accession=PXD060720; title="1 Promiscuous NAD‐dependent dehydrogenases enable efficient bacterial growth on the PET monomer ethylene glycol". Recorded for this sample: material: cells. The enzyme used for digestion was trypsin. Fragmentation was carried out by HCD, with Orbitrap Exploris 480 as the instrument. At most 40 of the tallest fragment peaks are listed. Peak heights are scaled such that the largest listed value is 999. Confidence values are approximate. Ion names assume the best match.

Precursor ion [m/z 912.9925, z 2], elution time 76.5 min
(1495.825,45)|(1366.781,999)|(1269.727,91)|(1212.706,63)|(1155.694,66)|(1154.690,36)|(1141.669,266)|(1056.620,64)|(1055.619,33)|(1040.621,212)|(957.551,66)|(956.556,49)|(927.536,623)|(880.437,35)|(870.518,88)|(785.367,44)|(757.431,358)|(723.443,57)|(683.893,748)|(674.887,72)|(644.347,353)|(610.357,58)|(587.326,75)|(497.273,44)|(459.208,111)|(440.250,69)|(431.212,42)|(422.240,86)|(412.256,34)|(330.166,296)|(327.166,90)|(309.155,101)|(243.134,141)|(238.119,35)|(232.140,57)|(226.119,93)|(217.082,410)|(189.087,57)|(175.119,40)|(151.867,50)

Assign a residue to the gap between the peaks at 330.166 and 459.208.
Difference 129.042, in line with glutamate (E) (residue mass 129.043).

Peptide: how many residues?
19 residues in total.

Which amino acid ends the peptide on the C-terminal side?
Arginine (R)

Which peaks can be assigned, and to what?
y1 +R = 175.119 | y2 +G = 232.140 | y6 = 587.326 | y7 +G = 644.347 | y8 +L = 757.431 | y9 +I = 870.518 | y10 +G = 927.536 | y11 +I = 1040.621 | y12 +T = 1141.669 | y13 +A = 1212.706 | y14 +G = 1269.727 | y15 +P = 1366.781 | y15^2+ = 683.893 | y16 +E = 1495.825 | b2 +SE = 217.082 | b3 +L = 330.166 | b4 +E = 459.208 | b8 = 785.367 | y15-H2O^2+ = 674.887 | b9-H2O = 880.437 | a2 = 189.087 | a4 = 431.212 | internal-PGA = 226.119 | internal-EL = 243.134 | internal-PGAT = 327.166 | internal-PGATI = 440.250 | internal-PGATIG = 497.273

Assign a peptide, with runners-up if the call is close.
SELEPGATIGILGGGQLGR (secure, 99%)

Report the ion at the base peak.
Peak m/z 1366.781 -> y15: the last 15 residues (PGATIGILGGGQLGR), charge 1+.

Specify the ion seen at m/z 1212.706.
m/z 1212.706 is identified as y13, representing the last 13 residues (ATIGILGGGQLGR), charge 1+.

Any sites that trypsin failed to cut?
There are none.

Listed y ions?
y1, y2, y6, y7, y8, y9, y10, y11, y12, y13, y14, y15 and y16.